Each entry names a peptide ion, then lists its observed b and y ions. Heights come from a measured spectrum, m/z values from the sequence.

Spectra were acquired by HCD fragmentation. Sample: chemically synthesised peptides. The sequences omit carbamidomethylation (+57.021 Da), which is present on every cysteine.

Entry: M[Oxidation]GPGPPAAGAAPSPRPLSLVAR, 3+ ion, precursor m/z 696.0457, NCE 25
• 175.119   5 "y1"
• 205.064   13 "b2"
• 302.117   4 "b3"
• 359.138   25 "b4"
• 456.191   9 "b5"
• 596.862   5 "y11^2+"
• 624.281   4 "b7"
• 632.380   5 "y12^2+"
• 667.899   2 "y13^2+"
• 695.318   38 "b8"
• 731.928   20 "y15^2+"
• 767.447   7 "y16^2+"
• 815.973   55 "y17^2+"
• 864.499   100 "y18^2+"
• 893.010   27 "y19^2+"
• 941.536   31 "y20^2+"
• 970.047   13 "y21^2+"

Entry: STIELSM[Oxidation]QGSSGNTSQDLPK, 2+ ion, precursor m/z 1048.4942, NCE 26
• 147.113   4 "y1"
• 189.087   2 "b2"
• 244.166   100 "y2"
• 302.171   10 "b3"
• 357.250   20 "y3"
• 431.214   46 "b4"
• 472.277   17 "y4"
• 544.298   22 "b5"
• 600.335   11 "y5"
• 631.330   11 "b6"
• 687.367   21 "y6"
• 733.333   3 "y14^2+"
• 776.849   9 "y15^2+"
• 778.365   4 "b7"
• 788.415   17 "y7"
• 833.391   27 "y16^2+"
• 897.912   11 "y17^2+"
• 902.458   10 "y8"
• 906.424   13 "b8"
• 954.454   9 "y18^2+"
• 959.479   32 "y9"
• 963.445   9 "b9"
• 1046.511   32 "y10"
• 1050.477   8 "b10"
• 1133.543   32 "y11"
• 1190.565   90 "y12"
• 1308.574   3 "b13"
• 1318.623   38 "y13"
• 1409.621   2 "b14"
• 1465.659   28 "y14"
• 1552.691   68 "y15"
• 1665.775   16 "y16"
• 1739.739   3 "b17"
• 1794.817   7 "y17"
• 1852.823   8 "b18"

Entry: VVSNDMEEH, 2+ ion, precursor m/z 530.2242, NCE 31
• 156.077   46 "y1"
• 199.144   37 "b2"
• 285.119   14 "y2"
• 286.176   4 "b3"
• 414.162   7 "y3"
• 480.690   2 "y8^2+"
• 545.202   7 "y4"
• 660.229   4 "y5"
• 774.272   8 "y6"
• 861.304   100 "y7"
• 960.373   8 "y8"

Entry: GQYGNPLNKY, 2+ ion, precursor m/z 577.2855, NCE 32
• 182.081   12 "y1"
• 186.087   100 "b2"
• 310.176   22 "y2"
• 317.682   3 "y5^2+"
• 349.151   9 "b3"
• 424.219   33 "y3"
• 484.745   2 "y8^2+"
• 520.215   2 "b5"
• 537.303   5 "y4"
• 634.356   86 "y5"
• 730.352   4 "b7"
• 748.399   11 "y6"
• 805.420   43 "y7"
• 844.395   1 "b8"
• 968.484   59 "y8"

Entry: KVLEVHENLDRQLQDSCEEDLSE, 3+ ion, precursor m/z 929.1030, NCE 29
• 148.060   36 "y1"
• 228.171   4 "b2"
• 235.092   100 "y2"
• 341.255   2 "b3"
• 348.177   7 "y3"
• 353.716   2 "b6^2+"
• 418.237   3 "b7^2+"
• 463.203   2 "y4"
• 470.297   6 "b4"
• 475.259   3 "b8^2+"
• 531.801   2 "b9^2+"
• 569.366   9 "b5"
• 589.314   3 "b10^2+"
• 667.365   5 "b11^2+"
• 706.425   9 "b6"
• 731.394   11 "b12^2+"
• 787.936   18 "b13^2+"
• 835.467   6 "b7"
• 851.965   29 "b14^2+"
• 909.479   32 "b15^2+"
• 949.510   2 "b8"
• 952.995   18 "b16^2+"
• 1033.010   14 "b17^2+"
• 1040.442   1 "y17^2+"
• 1097.531   23 "b18^2+"
• 1162.053   14 "b19^2+"
• 1177.621   4 "b10"
• 1219.566   79 "b20^2+"
• 1276.108   19 "b21^2+"

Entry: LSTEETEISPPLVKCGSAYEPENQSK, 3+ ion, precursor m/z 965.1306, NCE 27
• 201.123   4 "b2"
• 431.214   4 "b4"
• 476.246   4 "y4"
• 560.256   4 "b5"
• 702.342   30 "y6"
• 749.336   13 "y13^2+"
• 790.346   10 "b7"
• 798.870   4 "y14^2+"
• 831.384   8 "y7"
• 903.431   6 "b8"
• 903.938   7 "y16^2+"
• 952.465   100 "y17^2+"
• 990.463   5 "b9"
• 994.448   9 "y8"
• 995.981   61 "y18^2+"
• 1052.523   22 "y19^2+"
• 1065.485   5 "y9"
• 1117.044   16 "y20^2+"
• 1152.517   2 "y10"
• 1167.568   24 "y21^2+"
• 1209.538   7 "y11"
• 1232.089   11 "y22^2+"
• 1296.610   6 "y23^2+"
• 1369.569   5 "y12"
• 1390.650   4 "y25^2+"
• 1497.664   7 "y13"

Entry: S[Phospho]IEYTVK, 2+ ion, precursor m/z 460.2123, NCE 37
• 147.113   82 "y1"
• 246.181   61 "y2"
• 347.229   64 "y3"
• 510.292   50 "y4"
• 639.335   100 "y5"
• 752.419   11 "y6"

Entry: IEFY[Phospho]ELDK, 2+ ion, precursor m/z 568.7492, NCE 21
• 147.113   2 "y1"
• 243.134   59 "b2"
• 262.140   3 "y2"
• 375.224   2 "y3"
• 390.202   3 "b3"
• 447.686   8 "y6^2+"
• 504.266   2 "y4"
• 512.207   6 "y7^2+"
• 633.232   2 "b4"
• 747.296   12 "y5"
• 762.275   1 "b5"
• 875.359   1 "b6"
• 894.365   100 "y6"
• 990.386   2 "b7"
• 1023.407   12 "y7"

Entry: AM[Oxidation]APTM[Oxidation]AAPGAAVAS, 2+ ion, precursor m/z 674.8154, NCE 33
• 106.050   7 "y1"
• 177.087   26 "y2"
• 219.080   22 "b2"
• 276.155   3 "y3"
• 290.117   17 "b3"
• 347.193   2 "y4"
• 488.217   26 "b5"
• 572.304   30 "y7"
• 635.253   10 "b6"
• 706.290   24 "b7"
• 777.327   100 "b8"
• 931.401   17 "b10"
• 1002.438   28 "b11"
• 1073.475   57 "b12"
• 1172.544   2 "b13"

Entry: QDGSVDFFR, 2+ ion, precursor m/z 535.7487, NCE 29
• 175.119   13 "y1"
• 244.093   10 "b2"
• 301.114   2 "b3"
• 322.187   15 "y2"
• 342.179   3 "y5^2+"
• 388.146   2 "b4"
• 469.256   49 "y3"
• 584.283   100 "y4"
• 683.351   41 "y5"
• 770.383   12 "y6"
• 827.405   52 "y7"
• 942.432   21 "y8"